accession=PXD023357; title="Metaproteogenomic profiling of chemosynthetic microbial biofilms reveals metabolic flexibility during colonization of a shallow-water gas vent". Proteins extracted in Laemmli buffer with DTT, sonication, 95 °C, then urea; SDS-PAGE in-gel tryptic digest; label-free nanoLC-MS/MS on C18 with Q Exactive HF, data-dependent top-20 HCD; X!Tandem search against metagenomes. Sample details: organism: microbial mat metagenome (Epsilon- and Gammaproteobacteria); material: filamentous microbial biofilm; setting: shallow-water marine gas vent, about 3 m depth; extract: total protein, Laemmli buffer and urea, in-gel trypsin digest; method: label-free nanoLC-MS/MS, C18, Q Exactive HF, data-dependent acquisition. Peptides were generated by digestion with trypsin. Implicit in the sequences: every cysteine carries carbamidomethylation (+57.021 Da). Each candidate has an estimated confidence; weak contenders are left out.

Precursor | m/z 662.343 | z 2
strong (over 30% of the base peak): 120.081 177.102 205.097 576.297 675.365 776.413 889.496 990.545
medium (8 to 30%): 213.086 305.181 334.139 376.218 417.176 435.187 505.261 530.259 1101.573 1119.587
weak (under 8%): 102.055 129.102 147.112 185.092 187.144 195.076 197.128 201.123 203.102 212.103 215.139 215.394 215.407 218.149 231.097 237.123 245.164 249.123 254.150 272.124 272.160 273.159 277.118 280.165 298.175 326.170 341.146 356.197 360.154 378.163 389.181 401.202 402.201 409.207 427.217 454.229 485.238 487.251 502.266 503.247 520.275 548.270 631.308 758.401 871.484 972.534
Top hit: GFETLTVAEASAK - very high, 99%
Mods: none; Formula: C58H94N14O21; Theoretical neutral mass: 1322.6718 Da; Matched intensity: 89%; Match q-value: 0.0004
What each peak is:
  147.112 y1 +K
  218.149 y2 +A
  305.181 y3 +S
  376.218 y4 +A
  505.261 y5 +E
  576.297 y6 +A
  675.365 y7 +V
  776.413 y8 +T
  889.496 y9 +L
  990.545 y10 +T
  1119.587 y11 +E
  205.097 b2 +GF
  334.139 b3 +E
  435.187 b4 +T
  548.270 b5 +L
  129.102 y1-H2O
  201.123 y2-NH3
  487.251 y5-H2O
  758.401 y8-H2O
  871.484 y9-H2O
  972.534 y10-H2O
  1101.573 y11-H2O
  417.176 b4-H2O
  530.259 b5-H2O
  631.308 b6-H2O
  177.102 a2
  520.275 a5
  187.144 int TL-CO
  197.128 int TL-H2O
  203.102 int ET-CO
  213.086 int ET-H2O
  215.139 int TL
  231.097 int ET
  249.123 int FE-CO
  254.150 int TVA-H2O
  272.124 int AEA
  272.160 int TVA
  277.118 int FE
  360.154 int FET-H2O
  378.163 int FET
  401.202 int TVAE
  102.055 imm. E
  120.081 imm. F